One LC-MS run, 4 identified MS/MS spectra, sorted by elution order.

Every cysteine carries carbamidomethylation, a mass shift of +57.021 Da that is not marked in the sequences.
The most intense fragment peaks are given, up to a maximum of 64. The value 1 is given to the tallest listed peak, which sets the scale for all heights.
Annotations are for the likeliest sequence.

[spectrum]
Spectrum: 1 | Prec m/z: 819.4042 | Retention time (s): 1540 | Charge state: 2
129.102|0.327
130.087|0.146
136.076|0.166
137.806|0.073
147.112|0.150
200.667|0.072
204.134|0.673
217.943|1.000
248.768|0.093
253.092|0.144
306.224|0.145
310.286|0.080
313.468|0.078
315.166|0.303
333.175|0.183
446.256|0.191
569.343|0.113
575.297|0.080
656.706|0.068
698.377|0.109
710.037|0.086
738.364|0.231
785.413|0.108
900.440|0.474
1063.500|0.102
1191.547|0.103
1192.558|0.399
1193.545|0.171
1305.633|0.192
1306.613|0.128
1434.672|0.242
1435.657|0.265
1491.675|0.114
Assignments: y1 147.112 | y2 204.134 | y3 333.175 | y4 446.256 | y5 575.297 | y6 738.364 | b5 569.343 | b6 698.377 | b7 785.413 | b8 900.440 | b9 1063.500 | b10 1192.558 | b11 1305.633 | b12 1434.672 | b13 1491.675 | y1-H2O 129.102 | y1-NH3 130.087 | y3-H2O 315.166 | immonium Y 136.076
Best candidate: VRALEESN[Deamidated]YELEGK
Probability correct: 99%
Formula: C70H112N18O27 | Precursor error: -0.4 ppm | Share of listed intensity explained: 63% | Backbone bonds with an ion: 9 of 13 | Order not shown by the fragments: V1-E5

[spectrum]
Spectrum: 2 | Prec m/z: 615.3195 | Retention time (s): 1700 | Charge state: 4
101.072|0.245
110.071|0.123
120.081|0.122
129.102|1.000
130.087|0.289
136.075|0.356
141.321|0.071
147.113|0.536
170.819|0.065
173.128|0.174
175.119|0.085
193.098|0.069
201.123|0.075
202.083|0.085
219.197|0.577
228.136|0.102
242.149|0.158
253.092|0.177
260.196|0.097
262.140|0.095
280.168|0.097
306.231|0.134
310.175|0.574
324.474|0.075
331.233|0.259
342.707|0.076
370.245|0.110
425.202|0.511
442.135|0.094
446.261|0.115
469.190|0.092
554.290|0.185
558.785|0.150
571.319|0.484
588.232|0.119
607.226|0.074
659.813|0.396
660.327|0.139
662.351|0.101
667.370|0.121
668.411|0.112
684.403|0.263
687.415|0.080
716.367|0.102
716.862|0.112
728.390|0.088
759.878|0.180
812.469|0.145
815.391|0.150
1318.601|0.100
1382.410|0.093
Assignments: y1 147.113 | y2 260.196 | y3 331.233 | y4 446.261 | y10(2+) 558.785 | y12(2+) 659.813 | y14(2+) 759.878 | b3 370.245 | b5 571.319 | b6 684.403 | b6(2+) 342.707 | b7 812.469 | y1-H2O 129.102 | y1-NH3 130.087 | y15-NH3(2+) 815.391 | b2-H2O(2+) 120.081 | b5-NH3 554.290 | b6-NH3 667.370 | immonium Q 101.072
Best candidate: KQISNLQQSISDAEQRGEN[Deamidated]ALK
Probability correct: 95%
Formula: C101H172N32O39 | Precursor error: +1.2 ppm | Share of listed intensity explained: 50% | Backbone bonds with an ion: 11 of 21 | Order not shown by the fragments: K1-I3, S4-N5, S9-I10, S11-D12, A13-E18

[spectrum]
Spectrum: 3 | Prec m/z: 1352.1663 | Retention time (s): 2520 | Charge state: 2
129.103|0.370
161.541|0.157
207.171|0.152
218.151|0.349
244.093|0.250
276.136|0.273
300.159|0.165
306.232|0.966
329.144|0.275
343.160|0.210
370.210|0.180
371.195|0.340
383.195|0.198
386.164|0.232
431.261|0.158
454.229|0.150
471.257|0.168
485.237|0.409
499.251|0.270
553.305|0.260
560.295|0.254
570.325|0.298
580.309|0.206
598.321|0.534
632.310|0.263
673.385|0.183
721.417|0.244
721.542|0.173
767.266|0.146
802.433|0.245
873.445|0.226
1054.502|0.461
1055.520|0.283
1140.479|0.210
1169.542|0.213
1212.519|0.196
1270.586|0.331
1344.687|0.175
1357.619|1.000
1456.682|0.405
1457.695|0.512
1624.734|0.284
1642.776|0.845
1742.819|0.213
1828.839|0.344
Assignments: y2 218.151 | y4 431.261 | y5 560.295 | y6 673.385 | y7 802.433 | y9 1054.502 | y10 1169.542 | y11 1270.586 | y12 1357.619 | y13 1456.682 | y14 1642.776 | y16 1828.839 | b4 371.195 | b6 499.251 | b7 598.321 | b9 873.445 | b13 1344.687 | y1-H2O 129.103 | y14-H2O 1624.734 | b7-H2O 580.309 | a6 471.257 | a7 570.325 | int EN 244.093 | int FQ 276.136 | int ENV 343.160 | y13 isotope 1457.695
Best candidate: AALDAGVFQSVWVSTDHDEIENVAK at M+2
Probability correct: 99%
Formula: C119H181N31O41 | Share of listed intensity explained: 65% | Backbone bonds with an ion: 15 of 24 | Order not shown by the fragments: A1-D4, A5-G6, F8-Q9, S10-V11, H17-D18, N22-V23, A24-K25

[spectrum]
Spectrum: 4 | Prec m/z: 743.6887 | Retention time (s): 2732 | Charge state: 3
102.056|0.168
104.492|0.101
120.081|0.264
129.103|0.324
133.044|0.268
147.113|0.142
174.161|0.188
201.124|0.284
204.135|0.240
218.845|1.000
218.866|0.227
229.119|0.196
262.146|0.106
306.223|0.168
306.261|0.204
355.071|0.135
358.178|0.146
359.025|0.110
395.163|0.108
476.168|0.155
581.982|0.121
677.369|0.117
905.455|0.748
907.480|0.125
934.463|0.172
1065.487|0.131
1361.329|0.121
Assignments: y1 147.113 | y2 204.135 | y6 677.369 | y8 905.455 | y9 1065.487 | b2 229.119 | y1-H2O 129.103 | b3-H2O 358.178 | a1 102.056 | a2 201.124 | int CPMS 476.168 | immonium F 120.081 | immonium C(cam) 133.044
Best candidate: EVFLSNLEETCPMSCILGK at M+2
Probability correct: 90%
Formula: C95H155N23O32S3 | Share of listed intensity explained: 52% | Backbone bonds with an ion: 6 of 18 | Order not shown by the fragments: E1-V2, F3-T10, P12-M13, S14-L17

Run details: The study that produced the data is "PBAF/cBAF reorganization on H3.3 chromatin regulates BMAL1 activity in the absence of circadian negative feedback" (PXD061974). Taxon: Mus musculus. MNase-digested liver nuclear extracts, native anti-HA pull-down; TCEP/IAA reduction/alkylation, SP3 Lys-C/trypsin digestion; label-free nanoLC-MS/MS on 50 cm C18, 60 min gradient, Q Exactive HF Top20 DDA HCD. Sample conditions: material: liver nuclei (MNase-digested chromatin extract); genotype: FLAG-HA-H3.3A heterozygous; treatment: native anti-HA pull-down (bait FLAG-HA-H3.3A nucleosomes); time: CT20; setting: constant darkness after 12 h light-dark entrainment. Proteins were subjected to digestion with trypsin. Mass spectrometer used: Q Exactive HF.